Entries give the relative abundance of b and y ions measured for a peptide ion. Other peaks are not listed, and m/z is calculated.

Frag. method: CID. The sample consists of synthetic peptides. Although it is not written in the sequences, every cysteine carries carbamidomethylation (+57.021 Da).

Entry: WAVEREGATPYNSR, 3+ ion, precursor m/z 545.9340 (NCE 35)
BEGIN PEAKS
258.12	0.140 "b(2)",
318.66	0.470 "y(5)++",
357.19	0.040 "b(3)",
369.18	0.180 "y(6)++",
376.19	0.060 "y(3)",
386.19	0.010 "b(6)++",
450.22	0.060 "b(8)++",
500.75	0.340 "b(9)++",
539.26	0.070 "y(4)",
575.78	0.030 "y(10)++",
636.31	0.560 "y(5)",
640.30	0.260 "y(11)++",
642.34	0.010 "b(5)",
689.84	1.000 "y(12)++",
725.36	0.270 "y(13)++",
737.36	0.080 "y(6)",
865.42	0.020 "y(8)",
899.44	0.060 "b(8)",
1000.48	0.120 "b(9)"
END PEAKS

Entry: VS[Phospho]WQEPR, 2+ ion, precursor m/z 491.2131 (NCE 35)
BEGIN PEAKS
175.12	0.030 "y(1)",
267.07	0.090 "b(2)",
272.17	1.000 "y(2)",
358.18	0.140 "y(5)++",
401.21	0.330 "y(3)",
453.15	0.030 "b(3)",
529.27	0.160 "y(4)",
581.21	0.090 "b(4)",
710.25	0.400 "b(5)",
715.35	0.190 "y(5)",
882.35	0.060 "y(6)"
END PEAKS

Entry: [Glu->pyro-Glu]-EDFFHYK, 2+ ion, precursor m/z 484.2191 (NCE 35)
BEGIN PEAKS
147.11	0.050 "y(1)",
227.07	0.020 "b(2)",
297.66	0.060 "y(4)++",
310.18	0.690 "y(2)",
371.19	0.960 "y(5)++",
374.13	0.130 "b(3)",
411.17	0.020 "b(6)++",
447.24	1.000 "y(3)",
521.20	0.020 "b(4)",
594.30	0.540 "y(4)",
658.26	0.630 "b(5)",
741.37	0.060 "y(5)",
821.33	0.190 "b(6)"
END PEAKS

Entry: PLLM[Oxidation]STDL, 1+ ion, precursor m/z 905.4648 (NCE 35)
BEGIN PEAKS
324.23	0.050 "b(3)",
348.18	0.020 "y(3)",
435.21	0.020 "y(4)",
471.26	0.250 "b(4)",
558.30	0.090 "b(5)",
582.24	0.110 "y(5)",
659.34	0.120 "b(6)",
695.33	0.150 "y(6)",
774.37	1.000 "b(7)",
808.41	0.020 "y(7)"
END PEAKS

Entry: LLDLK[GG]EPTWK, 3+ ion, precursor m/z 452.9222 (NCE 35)
BEGIN PEAKS
147.11	0.010 "y(1)",
217.62	0.020 "y(3)++",
227.18	0.160 "b(2)",
266.15	0.270 "y(4)++",
333.19	0.050 "y(2)",
342.20	0.140 "b(3)",
349.22	0.070 "b(5)++",
413.74	0.230 "b(6)++",
434.24	0.210 "y(3)",
508.28	0.120 "y(7)++",
512.79	0.060 "b(8)++",
531.29	0.610 "y(4)",
565.80	1.000 "y(8)++",
605.83	0.020 "b(9)++",
622.34	0.220 "y(9)++",
660.34	0.110 "y(5)",
697.42	0.040 "b(5)",
826.47	0.080 "b(6)"
END PEAKS

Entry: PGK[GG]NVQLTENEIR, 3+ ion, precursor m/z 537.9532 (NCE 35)
BEGIN PEAKS
175.12	0.120 "y(1)",
199.11	0.070 "b(3)++",
209.13	0.020 "y(3)++",
256.13	0.020 "b(4)++",
266.15	0.020 "y(4)++",
288.20	0.400 "y(2)",
305.67	0.190 "b(5)++",
330.67	0.080 "y(5)++",
369.70	0.730 "b(6)++",
381.19	0.390 "y(6)++",
397.22	0.090 "b(3)",
417.25	0.700 "y(3)",
426.24	0.820 "b(7)++",
437.74	0.370 "y(7)++",
476.76	0.720 "b(8)++",
501.76	0.320 "y(8)++",
511.26	0.190 "b(4)",
531.29	0.510 "y(4)",
551.30	0.050 "y(9)++",
598.31	0.090 "b(10)++",
608.32	0.100 "y(10)++",
610.33	0.270 "b(5)",
660.33	0.730 "y(5)",
662.83	0.220 "b(11)++",
719.37	0.190 "b(12)++",
729.39	0.030 "y(11)++",
738.39	0.370 "b(6)",
757.90	0.050 "y(12)++",
761.38	1.000 "y(6)",
851.47	0.190 "b(7)",
874.46	0.560 "y(7)",
952.52	0.020 "b(8)",
1002.52	0.030 "y(8)",
1081.56	0.010 "b(9)"
END PEAKS

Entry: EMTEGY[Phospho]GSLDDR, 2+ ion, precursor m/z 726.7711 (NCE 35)
BEGIN PEAKS
261.09	0.050 "b(2)",
290.15	0.130 "y(2)",
331.66	0.040 "y(6)++",
362.14	0.020 "b(3)",
405.17	0.160 "y(3)",
453.17	0.050 "y(7)++",
481.68	0.220 "y(8)++",
491.18	0.020 "b(4)",
518.26	0.140 "y(4)",
546.21	0.200 "y(9)++",
548.20	0.050 "b(5)",
596.73	0.390 "y(10)++",
605.29	0.110 "y(5)",
662.31	1.000 "y(6)",
791.23	0.060 "b(6)",
848.25	0.040 "b(7)",
905.34	0.150 "y(7)",
935.29	0.030 "b(8)",
962.36	0.580 "y(8)",
1048.37	0.040 "b(9)",
1091.40	0.090 "y(9)",
1163.40	0.070 "b(10)",
1192.45	0.140 "y(10)",
1278.42	0.030 "b(11)",
1323.49	0.020 "y(11)"
END PEAKS

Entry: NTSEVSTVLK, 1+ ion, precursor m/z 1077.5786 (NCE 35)
BEGIN PEAKS
359.27	0.127 "y(3)",
432.17	0.270 "b(4)",
460.31	0.476 "y(4)",
531.24	0.524 "b(5)",
547.34	1.000 "y(5)",
618.27	0.111 "b(6)",
646.41	0.476 "y(6)",
719.32	0.143 "b(7)",
775.46	0.143 "y(7)",
818.39	0.508 "b(8)",
862.49	0.476 "y(8)",
931.47	0.254 "b(9)",
963.54	0.206 "y(9)"
END PEAKS

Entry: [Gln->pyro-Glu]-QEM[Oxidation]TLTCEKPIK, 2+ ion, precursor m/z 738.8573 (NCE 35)
BEGIN PEAKS
260.20	0.020 "y(2)",
357.25	0.300 "y(3)",
388.12	0.190 "b(3)",
438.24	0.080 "y(7)++",
485.34	0.230 "y(4)",
489.16	0.200 "b(4)",
494.78	0.030 "y(8)++",
545.30	0.050 "y(9)++",
602.25	0.100 "b(5)",
614.39	0.090 "y(5)",
618.82	0.140 "y(10)++",
703.30	0.200 "b(6)",
774.42	0.410 "y(6)",
875.47	1.000 "y(7)",
988.55	0.190 "y(8)",
992.37	0.020 "b(8)",
1089.60	0.100 "y(9)",
1330.60	0.090 "b(11)"
END PEAKS

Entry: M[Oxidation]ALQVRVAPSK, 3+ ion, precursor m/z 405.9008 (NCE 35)
BEGIN PEAKS
219.08	0.091 "b(2)",
329.21	0.091 "y(6)++",
331.20	0.182 "y(3)",
332.16	0.091 "b(3)",
378.74	0.909 "y(7)++",
442.77	0.455 "y(8)++",
443.25	0.273 "b(8)++",
499.31	1.000 "y(9)++",
501.30	0.273 "y(5)",
535.29	0.455 "b(10)++"
END PEAKS

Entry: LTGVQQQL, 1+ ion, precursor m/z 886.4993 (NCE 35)
BEGIN PEAKS
260.16	0.010 "y(2)",
371.23	0.140 "b(4)",
388.22	0.140 "y(3)",
499.29	0.340 "b(5)",
516.28	0.220 "y(4)",
615.35	0.040 "y(5)",
627.35	0.510 "b(6)",
672.37	0.180 "y(6)",
755.40	1.000 "b(7)",
773.42	0.090 "y(7)"
END PEAKS

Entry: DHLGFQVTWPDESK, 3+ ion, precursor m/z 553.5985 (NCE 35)
BEGIN PEAKS
234.14	0.040 "y(2)",
253.09	0.020 "b(2)",
288.14	0.130 "y(5)++",
349.67	0.080 "b(6)++",
363.19	0.010 "y(3)",
366.18	0.010 "b(3)",
381.18	0.170 "y(6)++",
399.20	0.290 "b(7)++",
423.20	0.010 "b(4)",
431.70	0.160 "y(7)++",
449.72	0.490 "b(8)++",
478.21	0.030 "y(4)",
481.23	0.070 "y(8)++",
542.76	0.350 "b(9)++",
545.26	0.020 "y(9)++",
570.27	0.020 "b(5)",
575.27	1.000 "y(5)",
591.29	0.020 "b(10)++",
698.33	0.160 "b(6)",
713.33	0.040 "b(12)++",
756.84	0.020 "b(13)++",
761.35	0.490 "y(6)",
797.39	0.180 "b(7)",
862.39	0.260 "y(7)",
898.44	0.110 "b(8)",
961.46	0.050 "y(8)",
1084.52	0.030 "b(9)"
END PEAKS

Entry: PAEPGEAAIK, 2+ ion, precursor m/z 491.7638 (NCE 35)
BEGIN PEAKS
147.11	0.020 "y(1)",
169.10	0.230 "b(2)",
260.20	0.020 "y(2)",
298.14	0.440 "b(3)",
331.23	0.020 "y(3)",
343.20	0.020 "y(7)++",
395.19	0.020 "b(4)",
402.27	0.080 "y(4)",
407.72	0.020 "y(8)++",
443.24	0.020 "y(9)++",
452.21	0.020 "b(5)",
531.31	0.010 "y(5)",
581.26	0.030 "b(6)",
588.34	0.050 "y(6)",
652.29	0.020 "b(7)",
685.39	1.000 "y(7)",
723.33	0.040 "b(8)",
814.43	0.300 "y(8)",
836.41	0.050 "b(9)",
885.47	0.100 "y(9)"
END PEAKS

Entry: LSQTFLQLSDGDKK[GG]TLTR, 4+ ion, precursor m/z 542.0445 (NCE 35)
BEGIN PEAKS
175.12	0.030 "y(1)",
201.12	0.040 "b(2)",
329.18	0.020 "b(3)",
344.86	0.020 "y(8)+++",
366.72	0.010 "y(5)++",
383.21	0.020 "y(9)+++",
389.25	0.030 "y(3)",
412.22	0.120 "y(10)+++",
430.23	0.050 "b(4)",
449.91	0.140 "y(11)+++",
488.28	0.060 "y(7)++",
490.30	0.050 "y(4)",
492.60	0.120 "y(12)+++",
516.79	0.200 "y(8)++",
530.29	0.100 "y(13)+++",
559.29	0.080 "b(14)+++",
574.31	0.250 "y(9)++",
577.30	0.140 "b(5)",
579.32	0.070 "y(14)+++",
592.98	0.010 "b(15)+++",
613.00	0.070 "y(15)+++",
617.82	1.000 "y(10)++",
630.67	0.020 "b(16)+++",
655.68	0.270 "y(16)+++",
664.35	0.020 "b(17)+++",
674.36	0.390 "y(11)++",
684.70	0.180 "y(17)+++",
690.38	0.170 "b(6)",
717.37	0.010 "b(13)++",
738.39	0.150 "y(12)++",
794.94	0.020 "y(13)++",
818.44	0.140 "b(7)",
868.47	0.010 "y(14)++",
918.99	0.010 "y(15)++",
931.52	0.020 "b(8)"
END PEAKS